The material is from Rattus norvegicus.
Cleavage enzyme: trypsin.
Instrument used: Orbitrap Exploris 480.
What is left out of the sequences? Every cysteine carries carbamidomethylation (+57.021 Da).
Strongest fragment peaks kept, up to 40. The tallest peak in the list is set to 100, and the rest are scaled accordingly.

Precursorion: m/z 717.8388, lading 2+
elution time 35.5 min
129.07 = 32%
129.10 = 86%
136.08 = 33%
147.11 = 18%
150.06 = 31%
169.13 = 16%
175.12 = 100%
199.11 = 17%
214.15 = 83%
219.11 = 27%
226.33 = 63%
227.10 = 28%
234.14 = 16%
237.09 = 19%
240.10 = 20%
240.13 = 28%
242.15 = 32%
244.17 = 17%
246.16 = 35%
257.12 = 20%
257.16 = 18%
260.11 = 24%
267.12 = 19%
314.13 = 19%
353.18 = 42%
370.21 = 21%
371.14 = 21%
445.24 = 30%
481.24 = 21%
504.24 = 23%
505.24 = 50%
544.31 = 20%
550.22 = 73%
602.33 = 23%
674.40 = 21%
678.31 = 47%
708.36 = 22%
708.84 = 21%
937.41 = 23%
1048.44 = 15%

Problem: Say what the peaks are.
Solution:
150.06,y1
214.15,a2
237.09,y2
242.15,b2
314.13,int PES
353.18,b3-NH3
370.21,b3
481.24,b4-NH3
550.22,y5
678.31,y6
708.84,parent-H2O^2
937.41,y8
1048.44,y9-NH3

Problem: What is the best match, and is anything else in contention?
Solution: QIQQMQKPESSM
How sure: 99%
Other possibilities: none found

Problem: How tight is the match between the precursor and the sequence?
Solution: Taking 717.8394 as the calculated m/z, the error equals -0.9 ppm.